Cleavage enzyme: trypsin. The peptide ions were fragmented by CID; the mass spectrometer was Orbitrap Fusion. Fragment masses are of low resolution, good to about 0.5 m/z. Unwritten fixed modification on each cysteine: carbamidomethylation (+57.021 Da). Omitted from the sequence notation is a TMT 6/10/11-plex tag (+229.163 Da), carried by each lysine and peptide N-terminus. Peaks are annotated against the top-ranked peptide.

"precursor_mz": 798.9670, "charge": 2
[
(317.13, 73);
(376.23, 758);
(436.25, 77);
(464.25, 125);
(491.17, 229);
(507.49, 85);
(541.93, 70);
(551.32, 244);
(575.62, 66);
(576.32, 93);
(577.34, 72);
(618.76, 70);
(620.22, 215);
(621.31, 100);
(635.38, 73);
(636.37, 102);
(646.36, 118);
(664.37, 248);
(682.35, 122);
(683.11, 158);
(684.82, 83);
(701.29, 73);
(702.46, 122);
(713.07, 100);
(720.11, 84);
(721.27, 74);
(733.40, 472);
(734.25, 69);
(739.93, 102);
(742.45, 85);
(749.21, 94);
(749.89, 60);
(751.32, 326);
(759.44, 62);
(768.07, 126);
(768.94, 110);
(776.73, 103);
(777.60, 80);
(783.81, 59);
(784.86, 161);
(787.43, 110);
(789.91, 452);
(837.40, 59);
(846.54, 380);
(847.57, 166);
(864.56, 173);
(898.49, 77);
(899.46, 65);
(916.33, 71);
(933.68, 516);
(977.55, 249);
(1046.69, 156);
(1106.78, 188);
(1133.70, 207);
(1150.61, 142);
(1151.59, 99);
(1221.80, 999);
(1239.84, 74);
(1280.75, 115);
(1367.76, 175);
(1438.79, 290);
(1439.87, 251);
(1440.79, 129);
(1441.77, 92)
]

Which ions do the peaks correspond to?
376.23: y1 +K, 491.17: y2 +D, 620.22: y3 +E, 733.40: y4 +L, 846.54: y5 +I, 933.68: y6 +S, 1046.69: y7 +I, 1133.70: y8 +S, 1280.75: y9 +F, 317.13: b1 +S, 464.25: b2 +F, 551.32: b3 +S, 664.37: b4 +I, 751.32: b5 +S, 864.56: b6 +I, 977.55: b7 +L, 1106.78: b8 +E, 1221.80: b9 +D, 646.36: b4-H2O, 436.25: a2, 636.37: a4, 789.91: prec-H2O++, 621.31: y3 isotope, 734.25: y4 isotope, 847.57: y5 isotope

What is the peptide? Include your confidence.
SFSISILEDK
Conf.: 99%

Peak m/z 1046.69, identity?
Ion: y7. m/z: 1046.69. Corresponds to the last 7 residues (ISILEDK), charge 1+.

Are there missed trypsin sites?
Zero missed sites.

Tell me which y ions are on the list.
y1, y2, y3, y4, y5, y6, y7, y8 and y9.

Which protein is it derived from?
Isoform 2 of Extracellular matrix organizing protein FRAS1 (FRAS1, Q86XX4-2), residues 2188 to 2197.